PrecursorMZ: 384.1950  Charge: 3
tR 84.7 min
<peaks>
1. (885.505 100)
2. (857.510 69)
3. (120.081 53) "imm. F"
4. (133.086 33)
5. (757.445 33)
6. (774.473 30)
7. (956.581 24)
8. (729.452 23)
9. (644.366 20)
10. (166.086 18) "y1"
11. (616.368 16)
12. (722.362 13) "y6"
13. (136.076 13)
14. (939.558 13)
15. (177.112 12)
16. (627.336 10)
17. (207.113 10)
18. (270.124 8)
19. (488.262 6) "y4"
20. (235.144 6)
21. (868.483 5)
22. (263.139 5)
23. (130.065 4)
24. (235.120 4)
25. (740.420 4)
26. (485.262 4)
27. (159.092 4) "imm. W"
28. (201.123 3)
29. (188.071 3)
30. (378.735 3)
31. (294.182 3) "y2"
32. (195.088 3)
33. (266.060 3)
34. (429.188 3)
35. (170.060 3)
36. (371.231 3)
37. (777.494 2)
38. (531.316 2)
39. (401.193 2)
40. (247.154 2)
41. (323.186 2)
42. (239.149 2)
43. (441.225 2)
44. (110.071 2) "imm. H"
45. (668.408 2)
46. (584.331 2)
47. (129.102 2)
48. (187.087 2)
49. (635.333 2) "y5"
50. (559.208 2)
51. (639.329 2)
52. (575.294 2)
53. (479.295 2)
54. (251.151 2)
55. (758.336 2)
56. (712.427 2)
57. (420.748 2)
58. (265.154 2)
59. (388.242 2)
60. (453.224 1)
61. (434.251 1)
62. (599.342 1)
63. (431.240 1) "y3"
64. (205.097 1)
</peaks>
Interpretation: EWISFGHKF
Reliability: weak, 50%
Close rivals: EWLSFGHKF, weak, 50%

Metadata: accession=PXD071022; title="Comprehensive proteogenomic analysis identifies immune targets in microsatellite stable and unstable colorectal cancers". Origin (species): Homo sapiens. Conditions of this sample: material: primary tumor tissue (large intestine); clinical group: colorectal adenocarcinoma; extract: HLA class I peptides (W6/32 immunoprecipitation). The analysis was done without digesting the sample with a protease. Acquisition instrument: Orbitrap Ascend.